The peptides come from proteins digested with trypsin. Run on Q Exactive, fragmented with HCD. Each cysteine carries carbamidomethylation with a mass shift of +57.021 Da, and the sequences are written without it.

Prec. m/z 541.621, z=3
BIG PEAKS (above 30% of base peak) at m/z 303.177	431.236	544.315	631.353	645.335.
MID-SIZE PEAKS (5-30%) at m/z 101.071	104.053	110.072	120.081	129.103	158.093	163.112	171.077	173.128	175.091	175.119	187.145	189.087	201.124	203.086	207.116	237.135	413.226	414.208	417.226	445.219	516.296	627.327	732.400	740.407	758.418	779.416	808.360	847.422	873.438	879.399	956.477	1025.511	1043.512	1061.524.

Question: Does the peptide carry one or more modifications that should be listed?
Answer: No, none to report.

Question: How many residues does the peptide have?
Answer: The peptide is 15 residues long.

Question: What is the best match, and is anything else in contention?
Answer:
#1 EPVHVTLDTSLQGAR, probability 99%

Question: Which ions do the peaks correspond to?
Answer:
mz,ion
101.071,Q immonium
110.072,H immonium
158.093,y1-NH3+
171.077,internal TS-H2O
173.128,internal VT-CO
175.119,y1+
189.087,internal TS
201.124,internal VT
237.135,internal VH
303.177,y3+
413.226,y4-H2O+
414.208,y4-NH3+
431.236,y4+
445.219,b4-H2O+
544.315,y5+
631.353,y6+
645.335,b6-H2O+
732.400,y7+
758.418,b7-H2O+
847.422,y8+
873.438,b8-H2O+
1061.524,b10-H2O+

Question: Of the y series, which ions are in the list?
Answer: y1, y3, y4, y5, y6, y7 and y8.

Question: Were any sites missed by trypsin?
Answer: There are none.

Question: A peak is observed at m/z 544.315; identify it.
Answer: Peak m/z 544.315 -> y5+: the last 5 residues (LQGAR), charge 1+.